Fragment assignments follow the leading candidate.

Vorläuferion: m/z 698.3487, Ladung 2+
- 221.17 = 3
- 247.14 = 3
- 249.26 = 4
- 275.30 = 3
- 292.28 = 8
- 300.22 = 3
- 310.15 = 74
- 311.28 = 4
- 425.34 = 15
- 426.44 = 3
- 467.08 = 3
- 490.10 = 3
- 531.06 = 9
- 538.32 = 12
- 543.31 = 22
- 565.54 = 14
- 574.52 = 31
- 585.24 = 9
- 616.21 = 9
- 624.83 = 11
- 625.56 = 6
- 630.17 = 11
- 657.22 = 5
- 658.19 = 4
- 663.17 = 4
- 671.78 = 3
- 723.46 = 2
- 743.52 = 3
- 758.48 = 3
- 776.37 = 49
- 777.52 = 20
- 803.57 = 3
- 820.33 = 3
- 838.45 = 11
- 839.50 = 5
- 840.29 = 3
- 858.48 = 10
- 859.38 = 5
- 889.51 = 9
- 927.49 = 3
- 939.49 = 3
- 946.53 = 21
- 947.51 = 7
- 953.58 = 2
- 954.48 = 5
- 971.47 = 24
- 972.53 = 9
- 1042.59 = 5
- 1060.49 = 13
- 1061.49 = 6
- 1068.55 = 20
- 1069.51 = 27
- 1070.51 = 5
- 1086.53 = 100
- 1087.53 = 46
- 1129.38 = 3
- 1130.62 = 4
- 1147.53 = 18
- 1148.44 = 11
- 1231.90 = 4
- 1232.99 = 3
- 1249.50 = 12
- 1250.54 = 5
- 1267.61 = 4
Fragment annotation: 1086.53 b10, 310.15 y2, 776.37 y6, 1087.53 b10+i, 574.52 y10(2+), 1069.51 b10-17, 971.47 b9, 946.53 y8, 777.52 y6+i, 1068.55 b10-18, 1147.53 y10, 425.34 y3, 1060.49 y9, 1249.50 b11, 538.32 y4, 1148.44 y10+i, 624.83 y11(2+), 858.48 b8, 972.53 b9+i, 889.51 y7, 531.06 y9(2+), 947.51 y8+i, 1061.49 y9+i, 954.48 b9-17, 1250.54 b11+i, 1070.51 b10-17+i, 859.38 b8+i, 1042.59 y9-18, 249.26 b2, 1130.62 y10-17, 758.48 y6-18, 490.10 b5-17, 426.44 y3+i, 221.17 a2, 953.58 b9-18
Matches:
- FTSNGITHIDYK: 0.99
Molecular formula: C63H94N16O20; Calculated mass: 1394.6830 Da; Error: -0.1 ppm; Matched intensity: 79%; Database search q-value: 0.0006; Source protein: Small ribosomal subunit protein bS18 (rpsR, P21475); Protein's organism: Bacillus subtilis; Measured neutral mass: 1394.683 Da; Cleavage: one end was not made by the enzyme; Order taken from the database: T7-H8

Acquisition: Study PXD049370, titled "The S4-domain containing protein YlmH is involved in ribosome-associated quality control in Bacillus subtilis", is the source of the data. The sample was obtained from Bacillus subtilis subsp. subtilis str. 168. Digestion protease: trypsin. These spectra were measured on Q Exactive Plus. Fragments were measured at unit resolution, so match them within 0.5 m/z.